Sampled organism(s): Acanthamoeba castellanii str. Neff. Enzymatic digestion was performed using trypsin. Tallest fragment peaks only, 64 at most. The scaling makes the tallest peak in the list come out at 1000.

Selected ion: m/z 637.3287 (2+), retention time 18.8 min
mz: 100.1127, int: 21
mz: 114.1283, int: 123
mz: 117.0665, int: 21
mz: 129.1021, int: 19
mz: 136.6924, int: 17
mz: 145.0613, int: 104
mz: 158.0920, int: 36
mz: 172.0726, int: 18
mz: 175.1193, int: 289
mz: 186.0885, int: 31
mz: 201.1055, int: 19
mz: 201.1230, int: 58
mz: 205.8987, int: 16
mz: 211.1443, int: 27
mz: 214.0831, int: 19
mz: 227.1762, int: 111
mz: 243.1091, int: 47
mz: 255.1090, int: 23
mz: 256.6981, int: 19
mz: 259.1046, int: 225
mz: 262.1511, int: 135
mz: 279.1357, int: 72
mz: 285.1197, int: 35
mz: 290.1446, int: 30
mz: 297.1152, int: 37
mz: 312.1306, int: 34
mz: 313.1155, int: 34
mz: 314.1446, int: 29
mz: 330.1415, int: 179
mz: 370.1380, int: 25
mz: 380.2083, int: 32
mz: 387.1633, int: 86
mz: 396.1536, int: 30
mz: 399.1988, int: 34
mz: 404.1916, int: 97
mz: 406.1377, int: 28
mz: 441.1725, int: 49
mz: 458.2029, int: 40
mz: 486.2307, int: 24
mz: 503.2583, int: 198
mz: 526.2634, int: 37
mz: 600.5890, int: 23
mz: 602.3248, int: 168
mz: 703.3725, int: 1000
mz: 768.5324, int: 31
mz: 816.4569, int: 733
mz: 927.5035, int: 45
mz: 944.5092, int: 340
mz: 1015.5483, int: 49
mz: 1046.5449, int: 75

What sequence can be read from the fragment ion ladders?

Precursor m/z = 637.3287, charge = 2+, neutral mass = 1272.643 Da.

y ladder from the C-terminus, baseline water + proton = 19.018:
y1 175.1193: +156.1015 = R
y2 290.1446: +115.0253 = D
y3 404.1916: +114.0470 = N
y4 503.2583: +99.0667 = V
y5 602.3248: +99.0665 = V
y6 703.3725: +101.0477 = T
y7 816.4569: +113.0844 = L/I
y8 944.5092: +128.0523 = Q
y9 1015.5483: +71.0391 = A
Beyond the last y ion, up to the whole peptide (MH+): 258.10 = tentatively E + E

b ions: N-terminus first, starting mass one proton (1.007):
b2 145.0613: +144.0540 = a mass that would fit G + S
b3 259.1046: +114.0433 = N
b4 330.1415: +71.0369 = A
b5 458.2029: +128.0614 = Q

Putting the steps together: {144.0540}NAQLTVVNDR. This is not a full sequence. L = Leu or Ile.

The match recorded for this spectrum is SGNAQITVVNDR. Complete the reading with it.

The gap of 144.0540 is SG, calculated 144.053.
Calculated mass 1272.642 Da; observed 1272.643 Da.

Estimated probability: 0.99
Ions assigned: a(2) 117.0665 | b(2) 145.0613 | y(1)-NH3 158.0920 | internal GN 172.0726 | y(1) 175.1193 | internal NA 186.0885 | internal TV 201.1230 | internal GNA 243.1091 | b(3) 259.1046 | y(2) 290.1446 | b(4)-H2O 312.1306 | b(4)-NH3 313.1155 | internal NAQ 314.1446 | b(4) 330.1415 | y(3)-NH3 387.1633 | y(3) 404.1916 | b(5)-NH3 441.1725 | b(5) 458.2029 | y(4)-NH3 486.2307 | y(4) 503.2583 | y(5) 602.3248 | y(6) 703.3725 | y(7) 816.4569 | y(8)-NH3 927.5035 | y(8) 944.5092 | y(9) 1015.5483